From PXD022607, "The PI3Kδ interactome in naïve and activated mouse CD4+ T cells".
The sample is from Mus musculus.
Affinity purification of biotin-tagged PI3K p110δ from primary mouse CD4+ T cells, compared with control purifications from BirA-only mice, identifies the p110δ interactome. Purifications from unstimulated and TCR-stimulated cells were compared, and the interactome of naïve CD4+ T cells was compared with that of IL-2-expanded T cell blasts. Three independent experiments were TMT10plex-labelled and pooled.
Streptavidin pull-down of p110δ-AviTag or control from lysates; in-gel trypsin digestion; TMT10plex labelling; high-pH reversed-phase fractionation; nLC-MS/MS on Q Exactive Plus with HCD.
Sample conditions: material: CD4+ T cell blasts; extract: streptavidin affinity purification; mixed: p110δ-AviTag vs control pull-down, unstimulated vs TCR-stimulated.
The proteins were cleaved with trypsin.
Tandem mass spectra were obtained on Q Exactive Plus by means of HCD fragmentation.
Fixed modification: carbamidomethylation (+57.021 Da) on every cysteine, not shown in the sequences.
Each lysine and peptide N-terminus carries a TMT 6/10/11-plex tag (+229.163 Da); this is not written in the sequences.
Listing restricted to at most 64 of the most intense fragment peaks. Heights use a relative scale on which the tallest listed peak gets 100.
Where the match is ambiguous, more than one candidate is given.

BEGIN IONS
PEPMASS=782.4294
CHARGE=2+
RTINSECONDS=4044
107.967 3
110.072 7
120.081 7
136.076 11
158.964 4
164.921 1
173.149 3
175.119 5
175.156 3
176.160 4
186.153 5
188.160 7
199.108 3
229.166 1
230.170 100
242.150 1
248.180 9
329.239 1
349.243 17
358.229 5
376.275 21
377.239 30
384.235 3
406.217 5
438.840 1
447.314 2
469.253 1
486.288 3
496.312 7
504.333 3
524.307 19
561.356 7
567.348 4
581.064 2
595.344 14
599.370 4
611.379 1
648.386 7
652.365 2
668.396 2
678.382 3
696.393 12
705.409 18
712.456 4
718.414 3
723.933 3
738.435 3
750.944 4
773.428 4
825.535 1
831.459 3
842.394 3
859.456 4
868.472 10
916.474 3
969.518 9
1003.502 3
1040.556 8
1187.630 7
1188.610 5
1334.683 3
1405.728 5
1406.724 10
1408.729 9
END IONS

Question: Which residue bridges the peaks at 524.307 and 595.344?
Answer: Between the peaks lies a gap of 71.037, matching alanine (A), for which the residue mass is 71.037.

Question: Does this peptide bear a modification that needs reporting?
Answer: The answer is no.

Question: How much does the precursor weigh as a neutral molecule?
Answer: 1562.844 Da, where the mass equals 2 times (m/z − 1.00728).

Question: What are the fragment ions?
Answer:
ion	m/z
y1 +K	376.275
y2 +Q	504.333
y3 +G	561.356
y4 +S	648.386
y5 +G	705.409
y6 +Y	868.472
y7 +T	969.518
y8 +A	1040.556
y9 +F	1187.630
b1 +F	377.239
b2 +F	524.307
b3 +A	595.344
b4 +T	696.393
b5 +Y	859.456
b6 +G	916.474
b7 +S	1003.502
b4-H2O	678.382
a1	349.243
a2	496.312
a3	567.348
a4	668.396
a5	831.459
precursor-H2O²⁺	773.428
immonium F	120.081
immonium Y	136.076
whole tag	230.170

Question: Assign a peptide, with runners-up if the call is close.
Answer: FFATYGSGQK
Assignment confidence: firm, 99%

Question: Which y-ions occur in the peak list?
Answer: y1, y2, y3, y4, y5, y6, y7, y8 and y9.

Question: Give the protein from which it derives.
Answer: Small ribosomal subunit protein mS23 (Mrps23, Q8VE22), residues 74 to 83.

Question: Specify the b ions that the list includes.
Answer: b1, b2, b3, b4, b5, b6 and b7.

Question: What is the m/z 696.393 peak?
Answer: The peak at m/z 696.393 is the ion b4, which here means the first 4 residues (FFAT), charge 1+.